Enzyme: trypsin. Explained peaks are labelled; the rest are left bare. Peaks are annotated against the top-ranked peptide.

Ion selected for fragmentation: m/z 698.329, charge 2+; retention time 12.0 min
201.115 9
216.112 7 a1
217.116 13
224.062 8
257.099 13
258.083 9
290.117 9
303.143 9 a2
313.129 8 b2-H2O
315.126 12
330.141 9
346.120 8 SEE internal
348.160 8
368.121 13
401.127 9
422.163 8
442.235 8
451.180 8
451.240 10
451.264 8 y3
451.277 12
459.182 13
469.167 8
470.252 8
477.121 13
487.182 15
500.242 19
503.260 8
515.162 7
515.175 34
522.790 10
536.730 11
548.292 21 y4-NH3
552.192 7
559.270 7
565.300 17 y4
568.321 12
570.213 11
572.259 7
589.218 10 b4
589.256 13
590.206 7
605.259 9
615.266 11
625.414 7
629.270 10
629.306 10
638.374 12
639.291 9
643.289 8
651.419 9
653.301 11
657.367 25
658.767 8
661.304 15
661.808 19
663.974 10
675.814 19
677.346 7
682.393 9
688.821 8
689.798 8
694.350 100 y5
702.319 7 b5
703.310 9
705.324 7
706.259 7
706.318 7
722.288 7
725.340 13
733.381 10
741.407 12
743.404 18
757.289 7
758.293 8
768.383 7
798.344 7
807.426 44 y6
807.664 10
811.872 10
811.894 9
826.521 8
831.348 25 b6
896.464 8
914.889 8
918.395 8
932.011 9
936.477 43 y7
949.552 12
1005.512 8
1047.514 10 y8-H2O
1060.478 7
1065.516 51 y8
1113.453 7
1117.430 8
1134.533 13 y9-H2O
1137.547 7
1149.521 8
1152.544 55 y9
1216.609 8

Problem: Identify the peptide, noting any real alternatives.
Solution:
1. [Carbamidomethyl]-WSEEIENLYR | 85%

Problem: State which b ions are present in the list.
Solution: b4, b5 and b6.

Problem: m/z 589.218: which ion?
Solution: m/z: 589.218 | Ion: b4 | Description: the first 4 residues (WSEE), charge 1+